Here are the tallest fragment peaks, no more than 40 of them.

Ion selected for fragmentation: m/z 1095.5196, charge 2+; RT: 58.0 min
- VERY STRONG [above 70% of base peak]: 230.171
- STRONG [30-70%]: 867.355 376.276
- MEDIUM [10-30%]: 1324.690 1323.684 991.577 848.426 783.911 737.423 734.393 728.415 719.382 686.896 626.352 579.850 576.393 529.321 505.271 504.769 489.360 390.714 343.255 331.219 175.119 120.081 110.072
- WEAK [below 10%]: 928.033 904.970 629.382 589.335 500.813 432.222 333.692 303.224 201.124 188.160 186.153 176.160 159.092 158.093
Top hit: (+229.16)-TC(+57.02)C(+57.02)TDWGQFFLIQER (0.90)
Molecular formula: C94[13C]4H145N24[15N]O28S2
Calculated monoisotopic mass: 2189.0237 Da
Error: +0.4 ppm
Share of listed intensity explained: 40%
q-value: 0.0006
Neutral mass: 2189.025 Da
Peak assignments: 120.08 (imm. F) | 158.09 (y1-NH3) | 159.09 (imm. W) | 175.12 (y1) | 230.17 (whole tag) | 303.22 (a1) | 331.22 (b1) | 432.22 (y3) | 867.36 (b5) | 1323.68 (y10) | 1324.69 (y10 isotope)

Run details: The origin of the sample is Mus musculus. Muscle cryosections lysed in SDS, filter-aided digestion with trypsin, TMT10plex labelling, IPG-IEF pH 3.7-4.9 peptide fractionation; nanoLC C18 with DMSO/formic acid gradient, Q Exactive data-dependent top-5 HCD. Enzymatic digestion was performed using trypsin. Precursors were fragmented using HCD; instrument: Q Exactive.